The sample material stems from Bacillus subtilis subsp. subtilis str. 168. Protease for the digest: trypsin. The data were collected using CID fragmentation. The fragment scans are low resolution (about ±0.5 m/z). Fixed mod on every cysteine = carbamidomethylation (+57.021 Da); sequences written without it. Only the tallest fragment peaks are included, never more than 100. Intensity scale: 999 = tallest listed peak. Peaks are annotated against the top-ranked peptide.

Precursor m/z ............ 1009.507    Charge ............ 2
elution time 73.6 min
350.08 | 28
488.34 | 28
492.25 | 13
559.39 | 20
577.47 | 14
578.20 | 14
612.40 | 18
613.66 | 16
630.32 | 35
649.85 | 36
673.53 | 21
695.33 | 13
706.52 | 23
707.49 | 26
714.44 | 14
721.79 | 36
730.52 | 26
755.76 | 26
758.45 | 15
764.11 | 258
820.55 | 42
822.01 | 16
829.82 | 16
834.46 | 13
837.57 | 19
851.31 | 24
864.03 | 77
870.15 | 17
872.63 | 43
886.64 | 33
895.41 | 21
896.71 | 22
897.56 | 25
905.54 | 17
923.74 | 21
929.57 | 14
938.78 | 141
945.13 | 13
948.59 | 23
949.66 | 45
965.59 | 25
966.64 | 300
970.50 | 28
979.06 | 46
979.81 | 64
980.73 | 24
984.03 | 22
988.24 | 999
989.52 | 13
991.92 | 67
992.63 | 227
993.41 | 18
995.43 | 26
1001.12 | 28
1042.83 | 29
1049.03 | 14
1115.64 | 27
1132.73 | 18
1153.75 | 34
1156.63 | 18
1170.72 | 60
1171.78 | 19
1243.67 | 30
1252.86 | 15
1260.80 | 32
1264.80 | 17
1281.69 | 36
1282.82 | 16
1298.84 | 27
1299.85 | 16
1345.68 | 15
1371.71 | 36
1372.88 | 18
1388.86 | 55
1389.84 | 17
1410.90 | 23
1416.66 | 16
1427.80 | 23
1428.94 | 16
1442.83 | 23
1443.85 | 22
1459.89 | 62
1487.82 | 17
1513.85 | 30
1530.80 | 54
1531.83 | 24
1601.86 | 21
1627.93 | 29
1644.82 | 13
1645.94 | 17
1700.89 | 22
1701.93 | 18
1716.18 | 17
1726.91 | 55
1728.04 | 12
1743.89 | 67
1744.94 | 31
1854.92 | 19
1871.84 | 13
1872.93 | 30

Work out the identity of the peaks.
- 488.34: y4
- 559.39: y5 +A
- 630.32: y6 +A
- 886.64: y9 +GAQ
- 1042.83: y10 +R
- 1170.72: y12 +GA
- 1298.84: y13 +Q
- 1427.80: y14 +E
- 764.11: y15^2+ +V
- 938.78: y18^2+ +SFD
- 1260.80: b12
- 1388.86: b13 +Q
- 1459.89: b14 +A
- 1530.80: b15 +A
- 1743.89: b17 +NV
- 1153.75: y12-17
- 1281.69: y13-17
- 1410.90: y14-17
- 1115.64: b10-17
- 1243.67: b12-17
- 1371.71: b13-17
- 1442.83: b14-17
- 1513.85: b15-17
- 1627.93: b16-17
- 1726.91: b17-17
- 820.55: a7
- 948.59: a9
- 1171.78: y12 isotope
- 1282.82: y13-17 isotope
- 1299.85: y13 isotope
- 1372.88: b13-17 isotope
- 1389.84: b13 isotope
- 1428.94: y14 isotope
- 1443.85: b14-17 isotope
- 1531.83: b15 isotope
- 1728.04: b17-17 isotope
- 1744.94: b17 isotope

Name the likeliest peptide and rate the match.
[Carbamyl]-VSFDVEQGARGAQAANVQK 0.90

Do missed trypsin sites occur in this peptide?
n = 1; after R10.

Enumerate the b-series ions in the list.
b12, b13, b14, b15 and b17.